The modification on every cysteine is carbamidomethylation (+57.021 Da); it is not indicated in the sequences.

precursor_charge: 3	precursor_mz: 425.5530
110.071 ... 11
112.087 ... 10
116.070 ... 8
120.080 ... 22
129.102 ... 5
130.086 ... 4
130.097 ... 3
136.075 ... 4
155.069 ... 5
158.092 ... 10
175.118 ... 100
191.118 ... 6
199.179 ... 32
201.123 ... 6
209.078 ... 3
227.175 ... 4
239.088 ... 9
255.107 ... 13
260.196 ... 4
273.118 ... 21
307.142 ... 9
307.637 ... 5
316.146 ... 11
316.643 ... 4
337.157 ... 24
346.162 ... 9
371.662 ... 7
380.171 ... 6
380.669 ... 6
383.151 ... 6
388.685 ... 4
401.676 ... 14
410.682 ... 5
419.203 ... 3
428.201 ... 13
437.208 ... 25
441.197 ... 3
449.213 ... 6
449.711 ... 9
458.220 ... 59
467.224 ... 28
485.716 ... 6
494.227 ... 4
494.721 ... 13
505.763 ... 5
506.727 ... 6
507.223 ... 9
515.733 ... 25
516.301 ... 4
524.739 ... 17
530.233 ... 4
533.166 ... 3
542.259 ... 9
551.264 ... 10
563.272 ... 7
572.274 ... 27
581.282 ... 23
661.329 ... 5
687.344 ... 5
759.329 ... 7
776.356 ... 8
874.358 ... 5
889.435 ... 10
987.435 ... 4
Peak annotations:
y1+ 175.118
y4+ 516.301
y6++ 410.682
y7++ 467.224
y8++ 524.739
y9++ 581.282
b2+ 227.175
b6+ 759.329
b6++ 380.171
y1-NH3+ 158.092
y2-NH3+ 273.118
y6-H2O++ 401.676
y7-H2O++ 458.220
y8-H2O++ 515.733
y9-H2O++ 572.274
a2+ 199.179
int DIE[Cation:K]H 533.166
imm. H 110.071
imm. R-NH3 112.087
Putative IDs:
* ILDIEHLLDR with a potassium ion in place of a proton (+37.956 Da); the site is not settled, probability 0.90

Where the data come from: Peptides were produced with trypsin as the protease. The peptide ions were fragmented by HCD; the mass spectrometer was Q Exactive.